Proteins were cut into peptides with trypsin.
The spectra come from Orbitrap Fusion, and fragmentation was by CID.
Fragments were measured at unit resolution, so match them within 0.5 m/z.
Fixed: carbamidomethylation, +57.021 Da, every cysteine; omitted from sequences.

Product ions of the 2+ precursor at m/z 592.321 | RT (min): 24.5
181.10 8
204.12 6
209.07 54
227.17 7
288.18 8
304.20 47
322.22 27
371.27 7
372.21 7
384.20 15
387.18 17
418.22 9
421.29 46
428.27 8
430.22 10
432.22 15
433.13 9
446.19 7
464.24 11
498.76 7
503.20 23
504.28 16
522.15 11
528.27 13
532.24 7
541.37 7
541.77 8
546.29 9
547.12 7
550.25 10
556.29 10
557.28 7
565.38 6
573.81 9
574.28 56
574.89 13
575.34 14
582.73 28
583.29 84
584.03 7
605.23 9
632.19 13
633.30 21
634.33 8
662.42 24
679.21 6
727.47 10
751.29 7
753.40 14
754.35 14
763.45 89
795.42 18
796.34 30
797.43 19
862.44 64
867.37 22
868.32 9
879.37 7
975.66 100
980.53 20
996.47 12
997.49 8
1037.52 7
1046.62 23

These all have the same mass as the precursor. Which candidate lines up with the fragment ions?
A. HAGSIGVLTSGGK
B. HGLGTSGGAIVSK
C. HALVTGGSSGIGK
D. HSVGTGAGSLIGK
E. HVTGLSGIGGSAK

HALVTGGSSGIGK, option C.

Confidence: very high
Annotated peaks: 181.10 a2, 204.12 y2, 209.07 b2, 304.20 b3-H2O, 322.22 b3, 421.29 b4, 583.29 precursor-H2O++, 605.23 y7, 662.42 y8, 763.45 y9, 862.44 y10, 867.37 b10, 868.32 b10 M+1, 975.66 y11, 980.53 b11, 1037.52 b12, 1046.62 y12